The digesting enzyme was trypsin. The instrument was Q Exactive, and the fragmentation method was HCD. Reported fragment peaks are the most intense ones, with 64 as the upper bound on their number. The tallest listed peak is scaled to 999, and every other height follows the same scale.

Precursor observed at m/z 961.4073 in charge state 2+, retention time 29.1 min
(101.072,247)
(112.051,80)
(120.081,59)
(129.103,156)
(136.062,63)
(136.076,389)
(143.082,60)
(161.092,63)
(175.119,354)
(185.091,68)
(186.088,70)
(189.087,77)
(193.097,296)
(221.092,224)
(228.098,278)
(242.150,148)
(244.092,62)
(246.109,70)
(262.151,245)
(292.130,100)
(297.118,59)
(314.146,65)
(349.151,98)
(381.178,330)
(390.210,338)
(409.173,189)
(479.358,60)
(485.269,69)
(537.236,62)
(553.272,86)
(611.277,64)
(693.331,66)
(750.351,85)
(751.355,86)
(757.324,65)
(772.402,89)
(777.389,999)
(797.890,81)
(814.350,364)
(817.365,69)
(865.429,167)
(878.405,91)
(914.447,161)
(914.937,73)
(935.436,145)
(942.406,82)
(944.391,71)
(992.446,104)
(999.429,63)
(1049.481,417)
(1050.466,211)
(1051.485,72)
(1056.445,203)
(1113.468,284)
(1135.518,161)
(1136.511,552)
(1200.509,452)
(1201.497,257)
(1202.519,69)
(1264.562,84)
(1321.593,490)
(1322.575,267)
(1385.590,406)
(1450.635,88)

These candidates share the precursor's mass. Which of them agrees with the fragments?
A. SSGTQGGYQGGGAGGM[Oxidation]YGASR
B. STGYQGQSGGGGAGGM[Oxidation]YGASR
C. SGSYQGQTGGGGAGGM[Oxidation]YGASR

Option: B; peptide: STGYQGQSGGGGAGGM[Oxidation]YGASR. b and y ions matched in the spectrum: 9 for A, 16 for B and 10 for C.

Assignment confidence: 99%
Fragment ions: Q immonium (101.07); Y immonium (136.08); a2 (161.09); y1 (175.12); int GGA (186.09); b2 (189.09); b3-18 (228.10); b3 (246.11); y2 (262.15); int YGA (292.13); int QGQ (314.15); int GYQ (349.15); a4 (381.18); y4 (390.21); b4 (409.17); b5 (537.24); y5 (553.27); y7-64 (693.33); y8-64 (750.35); y7 (757.32); y8 (814.35); y11-64 (935.44); y10 (942.41); y11 (999.43); y13-64 (1049.48); y12 (1056.45); y13 (1113.47); y14-64 (1136.51); y14 (1200.51); y15-64 (1264.56); y16-64 (1321.59); y16 (1385.59)